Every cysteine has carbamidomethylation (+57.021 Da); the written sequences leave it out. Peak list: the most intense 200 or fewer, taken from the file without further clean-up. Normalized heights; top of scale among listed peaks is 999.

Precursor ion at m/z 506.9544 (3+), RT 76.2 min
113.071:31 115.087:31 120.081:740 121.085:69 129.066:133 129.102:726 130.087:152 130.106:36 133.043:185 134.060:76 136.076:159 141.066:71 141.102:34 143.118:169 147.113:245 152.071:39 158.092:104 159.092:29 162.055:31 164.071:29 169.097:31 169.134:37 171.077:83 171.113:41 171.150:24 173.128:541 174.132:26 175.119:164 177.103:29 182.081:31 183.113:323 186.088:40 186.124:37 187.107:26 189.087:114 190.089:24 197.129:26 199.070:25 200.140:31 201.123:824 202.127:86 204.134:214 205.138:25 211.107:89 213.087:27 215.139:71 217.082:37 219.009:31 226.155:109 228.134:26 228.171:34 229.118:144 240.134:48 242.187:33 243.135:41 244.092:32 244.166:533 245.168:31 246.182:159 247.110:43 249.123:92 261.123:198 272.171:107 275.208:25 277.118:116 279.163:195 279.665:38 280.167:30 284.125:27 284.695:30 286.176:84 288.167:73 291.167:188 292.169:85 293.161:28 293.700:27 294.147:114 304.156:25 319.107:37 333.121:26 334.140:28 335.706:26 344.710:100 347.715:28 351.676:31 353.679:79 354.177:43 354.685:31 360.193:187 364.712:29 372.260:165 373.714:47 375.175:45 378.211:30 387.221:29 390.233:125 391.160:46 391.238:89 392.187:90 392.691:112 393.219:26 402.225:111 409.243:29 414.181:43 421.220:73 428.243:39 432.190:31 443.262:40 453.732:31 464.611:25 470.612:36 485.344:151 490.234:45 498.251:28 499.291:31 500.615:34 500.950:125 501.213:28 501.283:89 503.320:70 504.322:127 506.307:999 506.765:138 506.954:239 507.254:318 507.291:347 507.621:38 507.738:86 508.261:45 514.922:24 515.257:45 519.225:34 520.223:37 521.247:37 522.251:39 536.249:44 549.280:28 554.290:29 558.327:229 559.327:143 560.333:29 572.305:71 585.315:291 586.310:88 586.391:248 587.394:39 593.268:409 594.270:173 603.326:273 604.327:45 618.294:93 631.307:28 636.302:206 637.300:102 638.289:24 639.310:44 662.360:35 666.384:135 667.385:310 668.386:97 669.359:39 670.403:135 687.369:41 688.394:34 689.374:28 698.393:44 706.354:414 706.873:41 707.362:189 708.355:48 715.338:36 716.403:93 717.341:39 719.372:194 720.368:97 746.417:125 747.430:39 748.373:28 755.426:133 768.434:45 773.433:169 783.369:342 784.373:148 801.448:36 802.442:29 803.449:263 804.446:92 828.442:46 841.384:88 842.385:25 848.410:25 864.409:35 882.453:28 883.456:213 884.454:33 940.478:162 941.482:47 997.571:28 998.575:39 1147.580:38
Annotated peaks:
| m/z | ion |
|---|---|
| 147.113 | y1 |
| 244.166 | y2 |
| 372.260 | y3 |
| 485.344 | y4 |
| 586.391 | y5 |
| 293.700 | y5 2+ |
| 746.417 | y6 |
| 373.714 | y6 2+ |
| 803.449 | y7 |
| 402.225 | y7 2+ |
| 490.234 | b4 |
| 603.326 | b5 |
| 716.403 | b6 |
| 773.433 | b7 |
| 387.221 | b7 2+ |
| 1147.580 | b10 |
| 129.102 | y1-H2O |
| 130.087 | y1-NH3 |
| 226.155 | y2-H2O |
| 284.695 | y5-H2O 2+ |
| 364.712 | y6-H2O 2+ |
| 393.219 | y7-H2O 2+ |
| 585.315 | b5-H2O |
| 293.161 | b5-H2O 2+ |
| 698.393 | b6-H2O |
| 755.426 | b7-H2O |
| 378.211 | b7-H2O 2+ |
| 500.950 | p-H2O 3+ |
| 506.954 | p 3+ |
| 319.107 | int GCT |
| 432.190 | int LGCT |
| 133.043 | Imm-C(cam) |
| 136.076 | Imm-Y |
| 130.106 | y1-H2O 13C |
| 245.168 | y2 13C |
| 501.283 | p-H2O 3+ 13C |
| 507.291 | p 3+ 13C |
| 507.621 | p 3+ 13C2 |
| 587.394 | y5 13C |
| 604.327 | b5 13C |
| 804.446 | y7 13C |
Putative peptide: YGRP(+15.99)LLGCTIKPK [low]

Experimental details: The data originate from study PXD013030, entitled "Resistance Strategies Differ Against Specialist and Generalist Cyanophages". Recorded for this sample: organism: Synechococcus; treatment: cyanophage infection. The peptides result from digestion with trypsin. Acquisition details: instrument Q Exactive, fragmentation HCD.